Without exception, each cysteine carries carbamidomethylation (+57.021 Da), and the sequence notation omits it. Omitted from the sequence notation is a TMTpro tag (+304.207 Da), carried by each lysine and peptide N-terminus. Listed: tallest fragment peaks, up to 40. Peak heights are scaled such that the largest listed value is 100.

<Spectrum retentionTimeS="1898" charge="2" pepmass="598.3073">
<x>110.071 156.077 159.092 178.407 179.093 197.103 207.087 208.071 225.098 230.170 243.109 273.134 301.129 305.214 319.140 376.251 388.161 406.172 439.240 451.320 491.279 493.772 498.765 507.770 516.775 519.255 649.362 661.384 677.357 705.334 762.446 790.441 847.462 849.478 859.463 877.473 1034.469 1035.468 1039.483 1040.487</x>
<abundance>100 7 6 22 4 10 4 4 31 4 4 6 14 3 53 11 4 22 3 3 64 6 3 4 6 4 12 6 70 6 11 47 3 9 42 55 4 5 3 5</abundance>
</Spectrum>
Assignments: {"319.14": "y2", "406.17": "y3", "519.26": "y4", "705.33": "y5", "376.25": "b1", "491.28": "b2", "677.36": "b3", "790.44": "b4", "877.47": "b5", "507.77": "b6²⁺", "301.13": "y2-H2O", "388.16": "y3-H2O", "859.46": "b5-H2O", "498.77": "b6-H2O²⁺", "649.36": "a3", "762.45": "a4", "849.48": "a5", "197.10": "int(SH-CO)", "207.09": "int(SH-H2O)", "225.10": "int(SH)", "110.07": "imm. H", "159.09": "imm. W", "305.21": "whole tag"}
Interpretation: ADWLSHY [0.99]
Formula: C50[13C]7H79N11[15N]2O15
Monoisotopic mass: 1194.5994 Da
Precursor mass error: +0.5 ppm
Bond coverage: 6 of 6
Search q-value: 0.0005
Protein's organism: Homo sapiens
Measured neutral mass: 1194.600 Da
Termini: one end was not made by the enzyme

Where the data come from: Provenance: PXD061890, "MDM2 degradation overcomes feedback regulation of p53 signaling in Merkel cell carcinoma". The sample was sourced from Homo sapiens. The digest was prepared with trypsin. Recorded with HCD fragmentation (instrument: Orbitrap Fusion Lumos).